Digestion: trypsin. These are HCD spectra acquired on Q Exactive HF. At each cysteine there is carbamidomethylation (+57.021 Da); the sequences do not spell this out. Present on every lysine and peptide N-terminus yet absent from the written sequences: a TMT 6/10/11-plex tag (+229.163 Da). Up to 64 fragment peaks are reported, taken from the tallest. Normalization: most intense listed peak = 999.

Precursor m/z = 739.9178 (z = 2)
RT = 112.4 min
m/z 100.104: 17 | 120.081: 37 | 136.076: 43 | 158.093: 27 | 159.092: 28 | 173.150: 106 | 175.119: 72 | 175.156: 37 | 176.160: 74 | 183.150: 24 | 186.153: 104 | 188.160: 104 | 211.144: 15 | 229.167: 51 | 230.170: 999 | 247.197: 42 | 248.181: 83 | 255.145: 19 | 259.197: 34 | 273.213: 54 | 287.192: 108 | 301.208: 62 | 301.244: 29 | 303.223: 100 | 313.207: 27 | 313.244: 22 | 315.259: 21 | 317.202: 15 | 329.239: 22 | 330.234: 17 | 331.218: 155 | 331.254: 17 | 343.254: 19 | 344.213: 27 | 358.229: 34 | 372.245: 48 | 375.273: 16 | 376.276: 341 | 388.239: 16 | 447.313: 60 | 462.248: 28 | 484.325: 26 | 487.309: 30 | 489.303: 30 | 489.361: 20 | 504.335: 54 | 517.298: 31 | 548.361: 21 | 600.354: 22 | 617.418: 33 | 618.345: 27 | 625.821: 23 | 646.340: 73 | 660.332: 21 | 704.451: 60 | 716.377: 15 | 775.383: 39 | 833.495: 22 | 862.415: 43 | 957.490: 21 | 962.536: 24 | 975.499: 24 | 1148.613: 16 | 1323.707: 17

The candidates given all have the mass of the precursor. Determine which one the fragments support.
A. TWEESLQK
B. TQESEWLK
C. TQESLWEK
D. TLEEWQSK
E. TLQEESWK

Choice A, TWEESLQK.

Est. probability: 99%
Annotation:
376.276	y1
504.335	y2
617.418	y3
704.451	y4
833.495	y5
962.536	y6
1148.613	y7
331.218	b1
517.298	b2
646.340	b3
775.383	b4
862.415	b5
975.499	b6
487.309	y2-NH3
344.213	y4-NH3 2+
957.490	b6-H2O
303.223	a1
489.303	a2
618.345	a3
159.092	immonium W
230.170	cleaved tag